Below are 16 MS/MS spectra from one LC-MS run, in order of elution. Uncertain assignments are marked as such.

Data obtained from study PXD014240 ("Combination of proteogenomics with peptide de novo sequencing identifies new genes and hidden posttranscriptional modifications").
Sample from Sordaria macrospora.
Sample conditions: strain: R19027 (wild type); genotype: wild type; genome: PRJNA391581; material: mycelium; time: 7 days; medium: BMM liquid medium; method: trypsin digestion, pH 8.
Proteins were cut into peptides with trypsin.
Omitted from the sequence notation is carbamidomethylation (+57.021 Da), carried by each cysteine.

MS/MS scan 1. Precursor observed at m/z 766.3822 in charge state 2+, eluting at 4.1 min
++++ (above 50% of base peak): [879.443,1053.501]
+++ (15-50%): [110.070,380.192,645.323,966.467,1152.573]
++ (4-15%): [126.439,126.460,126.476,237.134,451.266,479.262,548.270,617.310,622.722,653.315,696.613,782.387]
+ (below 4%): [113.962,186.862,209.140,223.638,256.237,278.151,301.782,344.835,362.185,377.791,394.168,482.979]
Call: LEHVSSPHGSTGAPR
Match probability: 0.90
Precursor mass error: -2.6 ppm
Measured neutral mass: 1530.750 Da
Residues the ladder does not order: L1-H3, G9-R15
Peak labels: 645.323: y7 | 782.387: y8 | 879.443: y9 | 966.467: y10 | 1053.501: y11 | 1152.573: y12 | 380.192: b3 | 479.262: b4 | 653.315: b6 | 362.185: b3-18 | 451.266: a4 | 209.140: internal HV-28 | 237.134: internal HV | 110.070: imm H

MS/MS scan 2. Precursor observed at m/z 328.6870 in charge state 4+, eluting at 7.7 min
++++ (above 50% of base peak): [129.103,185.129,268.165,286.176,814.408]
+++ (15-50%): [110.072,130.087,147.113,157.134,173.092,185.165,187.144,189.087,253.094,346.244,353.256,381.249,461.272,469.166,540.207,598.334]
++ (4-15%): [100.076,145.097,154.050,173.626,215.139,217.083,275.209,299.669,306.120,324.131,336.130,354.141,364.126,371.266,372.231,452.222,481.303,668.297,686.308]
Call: LATLVSEHDAKK
Match probability: 0.99
Precursor mass error: -0.4 ppm
Measured neutral mass: 1310.719 Da
Residues the ladder does not order: L1-A2, L4-V5, S6-E7
Peak labels: 147.113: y1 | 275.209: y2 | 346.244: y3 | 173.626: y3^2 | 461.272: y4 | 598.334: y5 | 299.669: y5^2 | 814.408: y7 | 185.129: b2 | 286.176: b3 | 129.103: y1-18 | 130.087: y1-17 | 268.165: b3-18 | 381.249: b4-18 | 157.134: a2 | 145.097: internal AT-28 | 173.092: internal AT | 187.144: internal TL-28 | 189.087: internal SE-28 | 215.139: internal TL | 217.083: internal SE | 253.094: internal HD | 324.131: internal HDA | 336.130: internal SEH-18 | 354.141: internal SEH | 452.222: internal HDAK | 469.166: internal SEHD | 110.072: imm H

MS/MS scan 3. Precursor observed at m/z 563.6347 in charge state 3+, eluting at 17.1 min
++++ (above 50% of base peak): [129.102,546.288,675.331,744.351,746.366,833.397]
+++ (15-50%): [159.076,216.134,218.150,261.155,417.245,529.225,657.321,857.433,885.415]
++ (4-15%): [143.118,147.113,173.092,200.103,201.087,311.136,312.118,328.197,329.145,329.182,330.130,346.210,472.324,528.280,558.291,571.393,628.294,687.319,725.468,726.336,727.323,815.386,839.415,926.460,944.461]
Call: KYNQHTQAM(ox)VLAIR
Match probability: 0.60
Measured neutral mass: 1687.882 Da
Peak labels: 472.324: y4 | 571.393: y5 | 725.468: y7-64 | 657.321: b11-17^2

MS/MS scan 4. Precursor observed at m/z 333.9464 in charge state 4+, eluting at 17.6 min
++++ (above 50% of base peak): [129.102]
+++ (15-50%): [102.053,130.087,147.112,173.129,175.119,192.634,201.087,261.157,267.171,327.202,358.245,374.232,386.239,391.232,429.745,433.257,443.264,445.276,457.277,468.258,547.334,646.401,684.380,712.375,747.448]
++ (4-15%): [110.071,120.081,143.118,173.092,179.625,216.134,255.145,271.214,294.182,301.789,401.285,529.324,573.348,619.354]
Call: SKGLAETVRPFK
Match probability: 0.99
Precursor mass error: +0.3 ppm
Measured neutral mass: 1331.756 Da
Residues the ladder does not order: S1-K2, G3-L4
Peak labels: 147.112: y1 | 294.182: y2 | 391.232: y3 | 547.334: y4 | 646.401: y5 | 747.448: y6 | 374.232: y6^2 | 216.134: b2 | 386.239: b4 | 457.277: b5 | 129.102: y1-18 | 130.087: y1-17 | 529.324: y4-18 | 429.745: y7-18^2 | 255.145: b3-18 | 358.245: a4 | 120.081: imm F

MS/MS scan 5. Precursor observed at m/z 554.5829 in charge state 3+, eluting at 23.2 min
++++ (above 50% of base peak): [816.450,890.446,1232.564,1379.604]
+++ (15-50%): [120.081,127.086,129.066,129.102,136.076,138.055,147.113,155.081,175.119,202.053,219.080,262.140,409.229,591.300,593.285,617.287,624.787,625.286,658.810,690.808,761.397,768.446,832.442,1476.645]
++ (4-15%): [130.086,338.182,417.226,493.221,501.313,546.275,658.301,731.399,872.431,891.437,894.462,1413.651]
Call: AGGPMGEDDVRAPM(ox)SR
Match probability: 0.45
Close rivals: AGGPM(ox)GEDDVRAPMSR (confidence 0.40)
These differ only in where the modification sits.
Measured neutral mass: 1660.727 Da
Peak labels, taking the likeliest candidate: 175.119: y1 | 832.442: y7 | 624.787: y11^2 | 1379.604: y12 | 1476.645: y13 | 129.066: b2 | 768.446: y7-64

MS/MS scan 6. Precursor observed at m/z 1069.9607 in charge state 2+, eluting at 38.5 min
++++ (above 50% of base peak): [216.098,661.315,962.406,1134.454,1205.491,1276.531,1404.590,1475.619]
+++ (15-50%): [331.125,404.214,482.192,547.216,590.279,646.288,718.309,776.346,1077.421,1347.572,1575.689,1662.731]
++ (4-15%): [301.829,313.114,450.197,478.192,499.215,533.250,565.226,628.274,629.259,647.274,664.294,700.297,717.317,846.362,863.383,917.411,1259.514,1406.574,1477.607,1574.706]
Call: NTDFSVAGAAAGDGEDAGEGAEK
Match probability: 0.99
Precursor mass error: +1.5 ppm
Measured neutral mass: 2137.907 Da
Residues the ladder does not order: N1-T2, G12-D13, G14-E15, G20-K23
Peak labels: 404.214: y4 | 533.250: y5 | 590.279: y6 | 661.315: y7 | 776.346: y8 | 962.406: y10 | 1134.454: y12 | 1205.491: y13 | 1276.531: y14 | 1347.572: y15 | 1404.590: y16 | 1475.619: y17 | 1574.706: y18 | 216.098: b2 | 331.125: b3 | 478.192: b4 | 565.226: b5 | 664.294: b6 | 863.383: b9 | 1259.514: y14-17 | 313.114: b3-18 | 547.216: b5-18 | 646.288: b6-18 | 647.274: b6-17 | 717.317: b7-18 | 718.309: b7-17 | 846.362: b9-17 | 450.197: a4

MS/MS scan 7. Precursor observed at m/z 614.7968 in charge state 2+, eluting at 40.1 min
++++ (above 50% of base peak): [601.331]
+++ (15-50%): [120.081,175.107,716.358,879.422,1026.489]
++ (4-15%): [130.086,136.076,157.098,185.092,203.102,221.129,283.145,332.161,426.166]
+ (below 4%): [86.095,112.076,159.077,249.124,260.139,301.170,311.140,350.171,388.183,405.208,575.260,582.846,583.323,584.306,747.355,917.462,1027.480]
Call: TTFYDPVTER
Match probability: 0.99
Precursor mass error: +1.5 ppm
Measured neutral mass: 1227.579 Da
Residues the ladder does not order: P6-V7, T8-R10
Peak labels: 405.208: y3 | 601.331: y5 | 301.170: y5^2 | 716.358: y6 | 879.422: y7 | 1026.489: y8 | 203.102: b2 | 350.171: b3 | 388.183: y3-17 | 583.323: y5-18 | 584.306: y5-17 | 185.092: b2-18 | 332.161: b3-18 | 175.107: a2 | 221.129: internal TF-28 | 249.124: internal TF | 283.145: internal FY-28 | 311.140: internal FY | 426.166: internal FYD | 120.081: imm F | 136.076: imm Y

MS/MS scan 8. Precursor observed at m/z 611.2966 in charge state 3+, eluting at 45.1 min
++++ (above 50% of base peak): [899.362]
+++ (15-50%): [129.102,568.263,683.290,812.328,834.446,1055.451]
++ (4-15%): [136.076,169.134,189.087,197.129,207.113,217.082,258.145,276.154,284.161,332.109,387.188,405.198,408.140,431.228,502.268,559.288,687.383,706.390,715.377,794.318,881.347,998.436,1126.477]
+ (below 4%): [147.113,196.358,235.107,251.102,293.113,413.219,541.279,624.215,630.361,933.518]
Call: FKPVSFAGVSEDYEEK
Match probability: 0.99
Precursor mass error: +0.2 ppm
Measured neutral mass: 1830.868 Da
Residues the ladder does not order: F1-F6
Peak labels: 147.113: y1 | 276.154: y2 | 405.198: y3 | 568.263: y4 | 683.290: y5 | 812.328: y6 | 899.362: y7 | 998.436: y8 | 1055.451: y9 | 1126.477: y10 | 706.390: b6 | 834.446: b8 | 933.518: b9 | 129.102: y1-18 | 258.145: y2-18 | 387.188: y3-18 | 794.318: y6-18 | 881.347: y7-18 | 502.268: b10-17^2 | 169.134: internal PV-28 | 189.087: internal SE-28 | 197.129: internal PV | 207.113: internal SF-28 | 217.082: internal SE | 235.107: internal SF | 284.161: internal PVS | 293.113: internal YE | 332.109: internal SED | 408.140: internal EDY | 431.228: internal PVSF | 559.288: internal PVSFAG | 136.076: imm Y

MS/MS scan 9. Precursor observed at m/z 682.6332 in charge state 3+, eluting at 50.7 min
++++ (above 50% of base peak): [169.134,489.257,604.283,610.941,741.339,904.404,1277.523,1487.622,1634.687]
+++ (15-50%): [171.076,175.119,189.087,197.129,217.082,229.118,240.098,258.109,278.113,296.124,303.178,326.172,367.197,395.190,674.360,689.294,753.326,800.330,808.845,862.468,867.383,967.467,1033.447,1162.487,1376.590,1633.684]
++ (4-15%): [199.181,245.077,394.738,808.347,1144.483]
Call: ESPVEQVDEEYHDWGAR
Match probability: 0.99
Precursor mass error: +0.7 ppm
Measured neutral mass: 2044.878 Da
Residues the ladder does not order: E1-S2, P3-V4, E5-Q6, G15-A16
Peak labels: 175.119: y1 | 303.178: y3 | 489.257: y4 | 604.283: y5 | 741.339: y6 | 904.404: y7 | 1033.447: y8 | 1162.487: y9 | 1277.523: y10 | 1376.590: y11 | 1633.684: y13 | 217.082: b2 | 1144.483: y9-18 | 1487.622: y12-17 | 808.347: y13-18^2 | 296.124: b3-18 | 395.190: b4-18 | 189.087: a2 | 169.134: internal PV-28 | 197.129: internal PV | 229.118: internal VE | 240.098: internal EQ-18 | 245.077: internal DE | 258.109: internal EQ | 326.172: internal PVE

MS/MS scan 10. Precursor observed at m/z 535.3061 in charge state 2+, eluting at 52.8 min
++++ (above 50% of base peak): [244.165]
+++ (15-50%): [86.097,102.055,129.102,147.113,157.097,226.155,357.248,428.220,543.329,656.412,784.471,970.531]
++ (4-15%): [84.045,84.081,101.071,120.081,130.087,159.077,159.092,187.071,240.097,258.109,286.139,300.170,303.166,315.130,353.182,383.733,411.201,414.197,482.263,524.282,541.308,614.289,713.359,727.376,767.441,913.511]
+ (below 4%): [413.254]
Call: VGEQLWLPK
Match probability: 0.99
Precursor mass error: +0.8 ppm
Measured neutral mass: 1068.598 Da
Residues the ladder does not order: none
Peak labels: 147.113: y1 | 244.165: y2 | 357.248: y3 | 543.329: y4 | 656.412: y5 | 784.471: y6 | 913.511: y7 | 970.531: y8 | 157.097: b2 | 286.139: b3 | 414.197: b4 | 713.359: b6 | 130.087: y1-17 | 226.155: y2-18 | 767.441: y6-17 | 129.102: a2 | 159.077: internal GE-28 | 187.071: internal GE | 240.097: internal EQ-18 | 258.109: internal EQ | 300.170: internal LW | 315.130: internal GEQ | 413.254: internal LWL | 541.308: internal QLWL | 84.045: imm E-18 | 84.081: imm K-17 | 86.097: imm L/I | 101.071: imm Q | 102.055: imm E | 159.092: imm W

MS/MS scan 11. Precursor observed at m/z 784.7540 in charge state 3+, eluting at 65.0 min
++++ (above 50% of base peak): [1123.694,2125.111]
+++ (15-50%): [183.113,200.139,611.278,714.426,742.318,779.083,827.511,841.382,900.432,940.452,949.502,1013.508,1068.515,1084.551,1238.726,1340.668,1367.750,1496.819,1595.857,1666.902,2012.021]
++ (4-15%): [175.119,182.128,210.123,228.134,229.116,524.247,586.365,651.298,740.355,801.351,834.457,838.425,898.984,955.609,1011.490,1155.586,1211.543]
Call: QVLDTEAVEEDPAKLQAVLQR
Match probability: 0.99
Precursor mass error: +2.9 ppm
Measured neutral mass: 2351.240 Da
Residues the ladder does not order: Q1-V2, D4-E6, P12-A13, A17-Q20
Peak labels: 175.119: y1 | 586.365: y5 | 714.426: y6 | 827.511: y7 | 955.609: y8 | 1123.694: y10 | 1238.726: y11 | 1367.750: y12 | 1496.819: y13 | 1595.857: y14 | 1666.902: y15 | 2012.021: y18 | 2125.111: y19 | 228.134: b2 | 210.123: b2-18 | 740.355: b7-17 | 838.425: b8-18 | 1211.543: b11-18 | 200.139: a2 | 779.083: parent-17^3 | 229.116: internal LD

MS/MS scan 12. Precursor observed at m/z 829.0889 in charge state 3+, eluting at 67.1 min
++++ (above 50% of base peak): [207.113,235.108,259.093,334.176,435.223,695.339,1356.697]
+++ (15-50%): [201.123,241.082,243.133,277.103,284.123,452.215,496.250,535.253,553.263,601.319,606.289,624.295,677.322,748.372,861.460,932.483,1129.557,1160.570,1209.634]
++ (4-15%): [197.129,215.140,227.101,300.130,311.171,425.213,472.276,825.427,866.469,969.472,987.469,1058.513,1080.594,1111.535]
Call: AYVTPEGPATAAPVNNALKETLEE
Match probability: 0.90
Precursor mass error: +2.6 ppm
Measured neutral mass: 2484.245 Da
Residues the ladder does not order: A1-Y2, P5-T10, P13-V14, K19-L22
Peak labels: 277.103: y2 | 748.372: y6 | 861.460: y7 | 932.483: y8 | 1160.570: y10 | 1356.697: y12 | 235.108: b2 | 334.176: b3 | 435.223: b4 | 987.469: b10 | 1058.513: b11 | 1129.557: b12 | 259.093: y2-18 | 969.472: b10-18 | 1111.535: b12-18 | 207.113: a2 | 197.129: internal PV | 201.123: internal VT | 215.140: internal TL | 227.101: internal PE | 243.133: internal LE | 284.123: internal PEG | 300.130: internal NNA | 311.171: internal PVN | 425.213: internal PVNN | 452.215: internal PEGPA | 472.276: internal LKET | 496.250: internal PVNNA | 553.263: internal PEGPAT

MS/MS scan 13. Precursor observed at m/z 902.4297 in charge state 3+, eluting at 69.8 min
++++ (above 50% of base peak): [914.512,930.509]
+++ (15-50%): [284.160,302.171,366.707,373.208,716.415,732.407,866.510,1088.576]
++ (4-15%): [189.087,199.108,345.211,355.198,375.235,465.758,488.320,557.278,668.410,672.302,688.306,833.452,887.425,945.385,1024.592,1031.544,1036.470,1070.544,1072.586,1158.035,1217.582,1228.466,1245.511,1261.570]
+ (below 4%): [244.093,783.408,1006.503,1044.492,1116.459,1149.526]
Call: TSLAPSMLQDSADNGEGTPTPM(ox)LSIR
Match probability: 0.90
Precursor mass error: -0.4 ppm
Measured neutral mass: 2704.267 Da
Residues the ladder does not order: T1-S2, P5-E16, G17-T18, P21-M22, S24-R26
Peak labels: 375.235: y3 | 488.320: y4 | 732.407: y6 | 366.707: y6^2 | 833.452: y7 | 930.509: y8 | 465.758: y8^2 | 1088.576: y10 | 189.087: b2 | 302.171: b3 | 373.208: b4 | 668.410: y6-64 | 866.510: y8-64 | 1158.035: y22-18^2 | 284.160: b3-18 | 355.198: b4-18 | 783.408: b8-18 | 345.211: a4 | 199.108: internal TP | 244.093: internal QD | 557.278: internal PSMLQ | 672.302: internal PSMLQD

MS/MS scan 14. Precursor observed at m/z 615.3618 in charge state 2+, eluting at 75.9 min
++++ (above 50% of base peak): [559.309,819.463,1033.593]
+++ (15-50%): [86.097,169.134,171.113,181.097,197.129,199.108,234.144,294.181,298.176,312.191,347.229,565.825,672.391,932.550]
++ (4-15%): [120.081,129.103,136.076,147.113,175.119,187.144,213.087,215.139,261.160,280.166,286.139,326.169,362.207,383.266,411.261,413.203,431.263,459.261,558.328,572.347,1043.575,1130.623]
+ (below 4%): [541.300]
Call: VPTLFLPDLSK
Match probability: 0.99
Precursor mass error: +1.9 ppm
Measured neutral mass: 1228.709 Da
Residues the ladder does not order: P7-D8
Peak labels: 147.113: y1 | 234.144: y2 | 347.229: y3 | 559.309: y5 | 672.391: y6 | 819.463: y7 | 932.550: y8 | 1033.593: y9 | 565.825: y10^2 | 197.129: b2 | 298.176: b3 | 411.261: b4 | 558.328: b5 | 129.103: y1-18 | 541.300: y5-18 | 280.166: b3-18 | 169.134: a2 | 383.266: a4 | 171.113: internal PT-28 | 181.097: internal PT-18 | 187.144: internal TL-28 | 199.108: internal PT | 213.087: internal PD | 215.139: internal TL | 261.160: internal LF | 294.181: internal PTL-18 | 312.191: internal PTL | 326.169: internal LPD | 362.207: internal TLF | 413.203: internal PDLS | 459.261: internal PTLF | 572.347: internal PTLFL | 86.097: imm L/I | 120.081: imm F

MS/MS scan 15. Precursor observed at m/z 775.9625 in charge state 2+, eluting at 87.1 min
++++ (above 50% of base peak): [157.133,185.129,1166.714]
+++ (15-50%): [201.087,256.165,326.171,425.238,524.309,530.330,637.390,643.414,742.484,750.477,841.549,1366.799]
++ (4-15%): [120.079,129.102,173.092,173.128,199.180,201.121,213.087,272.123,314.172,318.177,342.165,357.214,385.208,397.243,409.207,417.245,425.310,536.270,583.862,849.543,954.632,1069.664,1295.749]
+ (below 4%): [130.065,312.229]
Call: AIAEPDIVVILVGNK
Match probability: 0.99
Precursor mass error: +1.6 ppm
Measured neutral mass: 1549.910 Da
Residues the ladder does not order: A1-I2, G13-K15
Peak labels: 318.177: y3 | 417.245: y4 | 530.330: y5 | 643.414: y6 | 742.484: y7 | 841.549: y8 | 954.632: y9 | 1069.664: y10 | 1166.714: y11 | 583.862: y11^2 | 1295.749: y12 | 1366.799: y13 | 185.129: b2 | 256.165: b3 | 385.208: b4 | 129.102: y1-18 | 157.133: a2 | 357.214: a4 | 173.092: internal AE-28 | 201.087: internal AE | 213.087: internal PD | 312.229: internal IVV | 314.172: internal IAE | 326.171: internal PDI | 425.238: internal PDIV | 425.310: internal IVVI | 524.309: internal PDIVV | 637.390: internal PDIVVI

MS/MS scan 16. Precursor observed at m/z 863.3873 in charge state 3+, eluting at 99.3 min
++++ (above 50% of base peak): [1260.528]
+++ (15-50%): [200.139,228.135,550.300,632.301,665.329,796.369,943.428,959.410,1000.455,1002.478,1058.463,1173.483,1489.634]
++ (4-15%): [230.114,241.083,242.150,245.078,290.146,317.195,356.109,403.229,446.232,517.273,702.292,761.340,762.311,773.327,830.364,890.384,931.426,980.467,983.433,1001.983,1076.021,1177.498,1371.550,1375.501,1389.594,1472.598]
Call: NLTDEELNAVTQSDDFMDFLDR
Match probability: 0.99
Precursor mass error: +0.6 ppm
Measured neutral mass: 2587.140 Da
Residues the ladder does not order: N1-L2, T3-E6, L7-N8, T11-Q12, D21-R22
Peak labels: 290.146: y2 | 403.229: y3 | 550.300: y4 | 665.329: y5 | 796.369: y6 | 943.428: y7 | 1058.463: y8 | 1173.483: y9 | 1260.528: y10 | 1489.634: y12 | 830.364: y14^2 | 228.135: b2 | 702.292: b6 | 1000.455: b9 | 1371.550: y11-17 | 1472.598: y12-17 | 983.433: b9-17 | 200.139: a2 | 230.114: internal TQ | 245.078: internal DE